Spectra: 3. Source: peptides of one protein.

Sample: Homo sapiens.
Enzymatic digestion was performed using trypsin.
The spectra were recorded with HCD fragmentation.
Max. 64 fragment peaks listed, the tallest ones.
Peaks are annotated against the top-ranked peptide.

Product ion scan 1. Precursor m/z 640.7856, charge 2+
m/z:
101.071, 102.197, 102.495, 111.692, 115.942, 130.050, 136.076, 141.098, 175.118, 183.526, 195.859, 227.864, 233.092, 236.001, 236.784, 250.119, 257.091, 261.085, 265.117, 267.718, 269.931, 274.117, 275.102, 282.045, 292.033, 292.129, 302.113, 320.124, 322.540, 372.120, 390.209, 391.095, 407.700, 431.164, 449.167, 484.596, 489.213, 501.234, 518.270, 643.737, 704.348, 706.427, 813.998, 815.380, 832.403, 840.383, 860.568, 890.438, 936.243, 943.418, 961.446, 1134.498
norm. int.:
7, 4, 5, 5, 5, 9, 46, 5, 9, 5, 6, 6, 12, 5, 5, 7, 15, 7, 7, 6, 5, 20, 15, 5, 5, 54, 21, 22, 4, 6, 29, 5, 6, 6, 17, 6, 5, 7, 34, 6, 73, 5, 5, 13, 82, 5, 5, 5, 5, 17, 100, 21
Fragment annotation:
175.118 y1
390.209 y3
518.270 y4
704.348 y5
832.403 y6
961.446 y7
320.124 b2
449.167 b3
501.234 y4-NH3
815.380 y6-NH3
407.700 y6-H2O^2
302.113 b2-H2O
292.129 a2
101.071 Q immonium
136.076 Y immonium
First choice: (ac)-NYEQWQSQR
Chance of being right: 99%

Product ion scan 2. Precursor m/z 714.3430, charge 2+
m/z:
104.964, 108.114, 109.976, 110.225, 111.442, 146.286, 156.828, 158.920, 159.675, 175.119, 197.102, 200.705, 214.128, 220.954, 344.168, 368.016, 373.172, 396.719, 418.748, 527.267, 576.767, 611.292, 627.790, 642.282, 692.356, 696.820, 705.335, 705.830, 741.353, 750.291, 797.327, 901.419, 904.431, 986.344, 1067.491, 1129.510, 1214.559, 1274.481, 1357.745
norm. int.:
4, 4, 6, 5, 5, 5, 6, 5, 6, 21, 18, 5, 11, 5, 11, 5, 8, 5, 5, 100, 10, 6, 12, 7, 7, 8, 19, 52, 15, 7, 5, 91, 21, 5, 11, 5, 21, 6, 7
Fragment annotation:
175.119 y1
527.267 y4
741.353 y6
904.431 y7
1067.491 y8
1214.559 y9
214.128 b2
344.168 b5^2
901.419 b7
576.767 b9^2
197.102 b2-NH3
705.335 prec-H2O^2
705.830 prec-NH3^2
First choice: GRFYYVDHNTR
Chance of being right: 99%

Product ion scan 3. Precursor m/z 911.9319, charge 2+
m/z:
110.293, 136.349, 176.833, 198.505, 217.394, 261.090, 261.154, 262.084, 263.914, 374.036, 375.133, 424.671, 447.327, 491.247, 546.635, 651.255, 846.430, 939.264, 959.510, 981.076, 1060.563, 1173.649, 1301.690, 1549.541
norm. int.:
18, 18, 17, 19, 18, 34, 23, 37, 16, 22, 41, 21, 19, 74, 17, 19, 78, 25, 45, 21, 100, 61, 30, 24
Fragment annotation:
261.154 y2
491.247 y4
846.430 y7
959.510 y8
1060.563 y9
1173.649 y10
1301.690 y11
261.090 b2
375.133 b3
262.084 NM(ox) internal
First choice: MENM(ox)QLTLNLQTENK
Chance of being right: 90%

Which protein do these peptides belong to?
NEDD4-like E3 ubiquitin-protein ligase WWP2 (WWP2, O00308).

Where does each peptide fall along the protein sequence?
MENMQLTLNLQTENK (114-128), GRFYYVDHNTR (344-354), NYEQWQSQR (368-376).

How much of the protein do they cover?
35 of its 870 residues (4%).